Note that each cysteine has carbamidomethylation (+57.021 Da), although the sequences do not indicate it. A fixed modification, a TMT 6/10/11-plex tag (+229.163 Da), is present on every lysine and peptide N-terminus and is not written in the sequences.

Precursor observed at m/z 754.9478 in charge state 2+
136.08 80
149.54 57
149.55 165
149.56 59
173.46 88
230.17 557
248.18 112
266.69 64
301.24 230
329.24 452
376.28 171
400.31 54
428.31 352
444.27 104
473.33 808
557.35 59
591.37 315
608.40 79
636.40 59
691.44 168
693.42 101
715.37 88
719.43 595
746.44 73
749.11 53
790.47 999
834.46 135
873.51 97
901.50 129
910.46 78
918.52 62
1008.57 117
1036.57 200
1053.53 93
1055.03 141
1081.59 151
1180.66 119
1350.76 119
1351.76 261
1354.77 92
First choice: VVYQPGYPK [secure, 99%]
Mods: only the fixed ones | Formula: C67[13C]8H115N13[15N]2O17 | Calculated mass: 1507.8804 Da | Intensity explained: 76% | Backbone bonds with an ion: 8 of 8 | Residues whose order the peaks leave open: none
Peak labels: immonium Y at 136.08, tag ion at 230.17, a1 at 301.24, b1 at 329.24, y1 at 376.28, a2 at 400.31, b2 at 428.31, y2 at 473.33, b3 at 591.37, y3 at 636.40, a4 at 691.44, y4 at 693.42, b4 at 719.43, parent-17^2 at 746.44, y5 at 790.47, b6 at 873.51, y6-17 at 901.50, y6 at 918.52, a7 at 1008.57, b7 at 1036.57, y7 at 1081.59, y8 at 1180.66

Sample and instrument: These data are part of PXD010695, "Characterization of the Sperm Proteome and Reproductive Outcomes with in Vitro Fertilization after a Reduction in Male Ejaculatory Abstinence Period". Taxonomy: Homo sapiens. Recorded for this sample: material: sperm from semen; clinical group: normal. For digestion, trypsin was used. Note that the data were acquired on Orbitrap Fusion with HCD fragmentation.